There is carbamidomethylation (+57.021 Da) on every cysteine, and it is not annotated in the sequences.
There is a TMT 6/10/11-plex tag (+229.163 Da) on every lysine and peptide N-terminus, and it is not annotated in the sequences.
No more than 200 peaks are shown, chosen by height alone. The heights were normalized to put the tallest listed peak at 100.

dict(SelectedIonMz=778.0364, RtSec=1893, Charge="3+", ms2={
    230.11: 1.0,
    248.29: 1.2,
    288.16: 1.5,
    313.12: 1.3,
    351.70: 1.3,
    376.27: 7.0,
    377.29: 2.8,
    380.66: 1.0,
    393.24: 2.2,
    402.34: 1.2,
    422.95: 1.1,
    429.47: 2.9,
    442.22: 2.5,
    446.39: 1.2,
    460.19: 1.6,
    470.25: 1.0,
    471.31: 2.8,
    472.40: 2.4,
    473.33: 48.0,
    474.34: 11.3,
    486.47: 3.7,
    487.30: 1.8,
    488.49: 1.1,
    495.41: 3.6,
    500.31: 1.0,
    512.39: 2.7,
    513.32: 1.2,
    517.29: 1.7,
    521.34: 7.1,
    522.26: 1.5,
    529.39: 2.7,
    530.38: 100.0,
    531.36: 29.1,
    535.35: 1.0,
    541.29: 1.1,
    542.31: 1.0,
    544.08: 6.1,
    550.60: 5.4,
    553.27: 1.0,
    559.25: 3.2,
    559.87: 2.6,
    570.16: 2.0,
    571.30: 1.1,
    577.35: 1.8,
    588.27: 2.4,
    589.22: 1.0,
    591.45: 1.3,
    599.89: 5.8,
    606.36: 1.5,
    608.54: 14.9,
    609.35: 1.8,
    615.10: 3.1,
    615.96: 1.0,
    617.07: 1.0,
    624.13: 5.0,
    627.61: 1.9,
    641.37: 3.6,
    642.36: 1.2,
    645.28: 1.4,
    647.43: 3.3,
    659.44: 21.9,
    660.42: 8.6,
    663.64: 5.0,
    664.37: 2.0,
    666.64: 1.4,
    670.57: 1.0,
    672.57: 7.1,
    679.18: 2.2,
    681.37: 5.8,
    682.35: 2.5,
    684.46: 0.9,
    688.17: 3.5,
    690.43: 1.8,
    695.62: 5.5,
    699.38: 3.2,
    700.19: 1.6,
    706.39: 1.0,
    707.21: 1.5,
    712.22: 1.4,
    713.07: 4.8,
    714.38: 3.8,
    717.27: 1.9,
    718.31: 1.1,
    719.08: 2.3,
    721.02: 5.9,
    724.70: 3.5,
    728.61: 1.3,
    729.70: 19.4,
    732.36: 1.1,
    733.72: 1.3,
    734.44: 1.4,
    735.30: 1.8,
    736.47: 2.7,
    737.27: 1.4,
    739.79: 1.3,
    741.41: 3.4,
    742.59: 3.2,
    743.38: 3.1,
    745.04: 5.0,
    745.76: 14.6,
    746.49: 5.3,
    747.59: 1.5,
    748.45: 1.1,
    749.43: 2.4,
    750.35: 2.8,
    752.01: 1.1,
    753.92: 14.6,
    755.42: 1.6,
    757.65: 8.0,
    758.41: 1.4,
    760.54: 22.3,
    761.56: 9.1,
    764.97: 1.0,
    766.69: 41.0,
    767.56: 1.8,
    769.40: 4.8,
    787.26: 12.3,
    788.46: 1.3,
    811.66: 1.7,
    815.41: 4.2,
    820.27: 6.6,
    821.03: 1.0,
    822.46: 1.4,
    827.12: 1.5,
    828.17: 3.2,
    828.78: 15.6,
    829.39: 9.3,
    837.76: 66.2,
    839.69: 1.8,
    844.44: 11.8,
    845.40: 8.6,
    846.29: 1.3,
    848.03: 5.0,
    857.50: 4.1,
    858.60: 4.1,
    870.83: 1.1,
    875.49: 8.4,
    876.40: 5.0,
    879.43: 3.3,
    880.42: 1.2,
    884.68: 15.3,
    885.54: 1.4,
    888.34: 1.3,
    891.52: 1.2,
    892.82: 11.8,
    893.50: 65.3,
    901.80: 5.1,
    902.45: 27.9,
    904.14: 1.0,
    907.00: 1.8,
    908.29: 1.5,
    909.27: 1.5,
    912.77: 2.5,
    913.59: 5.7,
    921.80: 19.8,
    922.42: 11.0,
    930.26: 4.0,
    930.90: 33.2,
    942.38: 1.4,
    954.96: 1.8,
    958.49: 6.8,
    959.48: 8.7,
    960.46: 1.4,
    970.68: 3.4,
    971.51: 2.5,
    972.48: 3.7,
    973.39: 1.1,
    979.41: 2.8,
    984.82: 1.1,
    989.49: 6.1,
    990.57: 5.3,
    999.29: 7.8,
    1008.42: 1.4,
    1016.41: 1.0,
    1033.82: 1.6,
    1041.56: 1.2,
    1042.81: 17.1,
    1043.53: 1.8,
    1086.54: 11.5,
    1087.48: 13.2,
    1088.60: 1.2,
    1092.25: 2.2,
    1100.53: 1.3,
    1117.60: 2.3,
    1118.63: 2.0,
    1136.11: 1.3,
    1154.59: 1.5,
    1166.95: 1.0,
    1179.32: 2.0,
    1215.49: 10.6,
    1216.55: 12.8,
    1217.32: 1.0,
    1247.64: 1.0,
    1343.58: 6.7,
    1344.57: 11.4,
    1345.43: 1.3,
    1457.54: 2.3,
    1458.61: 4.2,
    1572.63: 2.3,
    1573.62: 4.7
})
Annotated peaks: 376.27: y1 | 393.24: b1 | 473.33: y2 | 474.34: y2 iso1 | 495.41: y7++ | 512.39: y3-H2O | 513.32: y3-H2O iso1 | 521.34: b2 | 522.26: b2 iso1 | 530.38: y3 | 531.36: y3 iso1 | 608.54: b7++ | 659.44: y4 | 660.42: y4 iso1 | 681.37: b3 | 682.35: b3 iso1 | 729.70: b9++ | 745.04: y11++ | 760.54: y5 | 761.56: y5 iso1 | 787.26: b10++ | 837.76: b11++ | 844.44: b4 | 857.50: y6-H2O | 875.49: y6 | 876.40: y6 iso1 | 958.49: b5 | 989.49: y7 | 1086.54: b6 | 1117.60: y8 | 1118.63: y8 iso1 | 1215.49: b7 | 1343.58: b8 | 1572.63: b10
Putative peptide: YQCYNQEQNDTEGPK [99%]
PTMs: only the fixed ones | Formula: C93[13C]8H152N24[15N]2O35S | Calculated mass: 2331.0843 Da | Precursor mass error: +1.3 ppm | Bonds covered: 14 of 14 | Source protein: Centrosome-associated protein 350 (CEP350, Q5VT06) | Species: Homo sapiens | Order not shown by the fragments: none

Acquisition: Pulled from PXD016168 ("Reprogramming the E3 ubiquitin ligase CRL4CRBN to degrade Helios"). The sample is from Homo sapiens. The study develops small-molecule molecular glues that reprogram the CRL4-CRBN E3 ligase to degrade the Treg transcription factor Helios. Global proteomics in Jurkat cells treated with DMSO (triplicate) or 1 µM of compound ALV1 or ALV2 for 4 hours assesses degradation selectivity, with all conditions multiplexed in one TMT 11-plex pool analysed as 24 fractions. Proteins were digested with trypsin. The instrument in this experiment was Orbitrap Fusion Lumos; ions were fragmented by CID. The fragment scans are low resolution (about ±0.5 m/z).